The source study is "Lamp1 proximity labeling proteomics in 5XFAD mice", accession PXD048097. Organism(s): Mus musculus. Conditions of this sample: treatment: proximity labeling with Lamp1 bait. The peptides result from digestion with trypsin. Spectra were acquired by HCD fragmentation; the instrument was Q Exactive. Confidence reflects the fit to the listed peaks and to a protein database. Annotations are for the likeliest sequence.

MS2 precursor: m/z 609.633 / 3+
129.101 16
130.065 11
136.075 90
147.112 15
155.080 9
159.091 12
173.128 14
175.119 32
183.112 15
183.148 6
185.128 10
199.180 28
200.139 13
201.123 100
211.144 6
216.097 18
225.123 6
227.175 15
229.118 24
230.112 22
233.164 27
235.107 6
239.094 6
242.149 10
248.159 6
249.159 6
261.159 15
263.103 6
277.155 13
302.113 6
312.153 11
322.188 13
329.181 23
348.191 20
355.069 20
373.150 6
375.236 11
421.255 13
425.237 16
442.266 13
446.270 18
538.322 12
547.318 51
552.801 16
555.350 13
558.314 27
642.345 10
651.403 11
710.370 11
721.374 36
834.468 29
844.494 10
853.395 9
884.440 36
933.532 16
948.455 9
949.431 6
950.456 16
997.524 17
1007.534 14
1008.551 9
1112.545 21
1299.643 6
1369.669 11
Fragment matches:
y1 +R	175.119
y2 +F	322.188
y3 +V	421.255
y4 +H	558.314
y5 +Y	721.374
y6 +Y	884.440
y7 +L	997.524
y8 +D	1112.545
y10 +AW	1369.669
b2 +DL	229.118
b3-H2O	312.153
a2	201.123
AWD internal	373.150
imm(Y)	136.075
imm(W)	159.091
Best hit: DLTQAWDLYYHVFR [99%]
Chemical formula: C87H119N21O23
Calculated monoisotopic mass: 1825.8788 Da
Explained intensity: 40%
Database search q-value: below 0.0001